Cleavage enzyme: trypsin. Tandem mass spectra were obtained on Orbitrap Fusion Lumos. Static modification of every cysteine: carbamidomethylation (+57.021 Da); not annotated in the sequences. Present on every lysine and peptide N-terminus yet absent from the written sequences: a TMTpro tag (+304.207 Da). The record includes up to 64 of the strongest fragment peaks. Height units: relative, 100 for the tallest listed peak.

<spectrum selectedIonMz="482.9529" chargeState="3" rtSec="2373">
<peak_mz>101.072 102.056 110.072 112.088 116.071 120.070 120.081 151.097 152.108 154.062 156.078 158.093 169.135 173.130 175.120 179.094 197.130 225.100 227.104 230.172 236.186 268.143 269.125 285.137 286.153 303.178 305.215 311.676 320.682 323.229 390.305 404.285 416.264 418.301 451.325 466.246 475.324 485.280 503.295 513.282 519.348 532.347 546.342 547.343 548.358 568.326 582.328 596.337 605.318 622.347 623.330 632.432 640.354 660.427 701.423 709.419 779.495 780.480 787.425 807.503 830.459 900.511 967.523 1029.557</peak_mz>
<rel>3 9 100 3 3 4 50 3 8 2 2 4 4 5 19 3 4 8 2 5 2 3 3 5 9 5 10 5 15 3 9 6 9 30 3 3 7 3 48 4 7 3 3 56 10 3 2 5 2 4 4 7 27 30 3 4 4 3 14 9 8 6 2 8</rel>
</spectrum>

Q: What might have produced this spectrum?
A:
1. LELFHSIQR	99%

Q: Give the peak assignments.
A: 101.072: imm(Q); 102.056: imm(E); 110.072: imm(H); 112.088: imm(R-NH3); 120.081: imm(F); 158.093: y1-NH3; 175.120: y1; 225.100: int HS; 285.137: int FH; 286.153: y2-NH3; 303.178: y2; 305.215: intact tag; 311.676: y5-H2O++; 320.682: y5++; 390.305: a1; 416.264: y3; 418.301: b1; 466.246: int HSIQ; 485.280: y4-H2O; 503.295: y4; 519.348: a2; 547.343: b2; 622.347: y5-H2O; 623.330: y5-NH3; 632.432: a3; 640.354: y5; 660.427: b3; 787.425: y6; 807.503: b4; 900.511: y7; 1029.557: y8